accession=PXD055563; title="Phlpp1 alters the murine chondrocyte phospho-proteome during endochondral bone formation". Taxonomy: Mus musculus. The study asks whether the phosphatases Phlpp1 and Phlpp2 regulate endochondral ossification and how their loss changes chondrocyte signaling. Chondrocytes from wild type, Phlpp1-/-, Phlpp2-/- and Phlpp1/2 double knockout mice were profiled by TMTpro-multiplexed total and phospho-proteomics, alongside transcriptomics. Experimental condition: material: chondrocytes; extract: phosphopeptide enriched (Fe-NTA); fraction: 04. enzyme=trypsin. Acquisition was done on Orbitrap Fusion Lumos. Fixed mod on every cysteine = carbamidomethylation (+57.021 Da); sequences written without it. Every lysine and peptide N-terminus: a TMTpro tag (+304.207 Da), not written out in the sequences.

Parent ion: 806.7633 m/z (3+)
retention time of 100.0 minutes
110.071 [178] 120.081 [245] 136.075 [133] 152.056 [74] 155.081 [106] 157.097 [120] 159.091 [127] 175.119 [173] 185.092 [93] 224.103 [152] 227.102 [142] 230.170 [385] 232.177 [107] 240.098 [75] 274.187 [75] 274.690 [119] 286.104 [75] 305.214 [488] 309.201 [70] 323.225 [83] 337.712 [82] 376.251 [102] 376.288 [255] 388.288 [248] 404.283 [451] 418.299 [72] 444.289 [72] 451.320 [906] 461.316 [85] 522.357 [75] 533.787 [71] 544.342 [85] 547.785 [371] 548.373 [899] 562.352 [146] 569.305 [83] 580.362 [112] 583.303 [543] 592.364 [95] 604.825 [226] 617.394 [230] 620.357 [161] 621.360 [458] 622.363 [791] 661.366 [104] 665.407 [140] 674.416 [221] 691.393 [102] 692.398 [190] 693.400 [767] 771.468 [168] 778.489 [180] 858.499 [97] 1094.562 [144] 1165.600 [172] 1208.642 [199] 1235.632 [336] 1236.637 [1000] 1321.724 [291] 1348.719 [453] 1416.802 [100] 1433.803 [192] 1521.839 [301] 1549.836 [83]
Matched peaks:
1236.637  b8
451.320  y1
548.373  y2
583.303  b7++
305.214  intact tag
547.785  b6++
1521.839  a11
120.081  F immonium
617.394  y3-H3PO4
674.416  y4-H3PO4
1208.642  a8
1165.600  b7
771.468  y5-H3PO4
1094.562  b6
274.690  y2++
858.499  y6-H3PO4
461.316  b1
1549.836  b11
337.712  y4-H3PO4++
309.201  y3-H3PO4++
Rank 1: RPMEFEAALLSPGS[Phospho]PK (prob. 99%)
Elemental formula: C93[13C]14H175N22[15N]4O32PS | Theoretical neutral mass: 2417.2675 Da | Explained intensity: 43% | Backbone bonds with an ion: 7 of 15 | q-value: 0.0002 | Protein's organism: Mus musculus